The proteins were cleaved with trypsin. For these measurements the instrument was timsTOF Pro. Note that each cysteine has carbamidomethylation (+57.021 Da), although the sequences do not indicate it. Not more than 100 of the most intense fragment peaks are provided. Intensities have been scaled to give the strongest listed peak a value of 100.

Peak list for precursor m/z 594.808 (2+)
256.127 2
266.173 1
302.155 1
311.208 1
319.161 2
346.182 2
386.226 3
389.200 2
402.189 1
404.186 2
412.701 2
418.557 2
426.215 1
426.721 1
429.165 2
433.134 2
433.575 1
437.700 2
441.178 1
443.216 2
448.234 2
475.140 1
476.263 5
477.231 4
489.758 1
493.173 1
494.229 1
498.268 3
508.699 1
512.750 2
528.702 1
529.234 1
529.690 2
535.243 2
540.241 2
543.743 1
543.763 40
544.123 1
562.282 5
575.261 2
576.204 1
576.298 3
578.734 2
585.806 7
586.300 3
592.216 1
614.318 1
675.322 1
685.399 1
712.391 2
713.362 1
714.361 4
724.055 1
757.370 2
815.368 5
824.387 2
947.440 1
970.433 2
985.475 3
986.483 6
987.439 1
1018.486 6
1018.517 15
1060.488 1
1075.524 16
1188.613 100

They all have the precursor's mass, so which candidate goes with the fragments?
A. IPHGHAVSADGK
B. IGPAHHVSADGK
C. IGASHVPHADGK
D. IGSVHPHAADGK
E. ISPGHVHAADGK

Answer: B
The number of matched b and y ions is 6 for A, 9 for B, 4 for C, 4 for D and 3 for E.

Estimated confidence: 99%
Labelled peaks:
mz,ion
319.16,y_3
426.72,b_9-18^2
443.22,PAHH internal
476.26,b_5
477.23,y_5
512.75,b_11-18^2
576.30,y_6
585.81,precursor-18^2
586.30,precursor-17^2
712.39,b_7
713.36,y_7
985.48,b_10
1018.52,y_10
1075.52,y_11
1188.61,precursor